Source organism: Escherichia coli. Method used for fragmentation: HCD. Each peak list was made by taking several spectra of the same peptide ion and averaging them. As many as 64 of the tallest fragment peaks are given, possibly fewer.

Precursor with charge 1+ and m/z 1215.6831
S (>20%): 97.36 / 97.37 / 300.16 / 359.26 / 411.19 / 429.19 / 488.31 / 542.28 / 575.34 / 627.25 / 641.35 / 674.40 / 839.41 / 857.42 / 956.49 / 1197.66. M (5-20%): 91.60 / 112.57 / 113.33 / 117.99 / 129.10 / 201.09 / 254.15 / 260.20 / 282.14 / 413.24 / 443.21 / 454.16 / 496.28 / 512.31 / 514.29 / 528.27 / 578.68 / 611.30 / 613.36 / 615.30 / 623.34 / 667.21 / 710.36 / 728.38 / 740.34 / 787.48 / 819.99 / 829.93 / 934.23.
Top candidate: EAVEIVSEVLK (prob. 99%)
Calculated mass: 1214.6758 Da
Intensity explained: 68%
Backbone bonds with an ion: 8 of 10
Protein: Phosphoglucomutase (pgm, P36938)
Protein's organism: Escherichia coli
Ions assigned: 260.20 -> y2+ +LK; 359.26 -> y3+ +V; 488.31 -> y4+ +E; 575.34 -> y5+ +S; 674.40 -> y6+ +V; 787.48 -> y7+ +I; 201.09 -> b2+ +EA; 300.16 -> b3+ +V; 429.19 -> b4+ +E; 542.28 -> b5+ +I; 641.35 -> b6+ +V; 728.38 -> b7+ +S; 857.42 -> b8+ +E; 956.49 -> b9+ +V; 129.10 -> y1-H2O+; 623.34 -> b6-H2O+; 710.36 -> b7-H2O+; 839.41 -> b8-H2O+; 514.29 -> a5+; 613.36 -> a6+; 1197.66 -> prec-H2O+; 413.24 -> int AVEI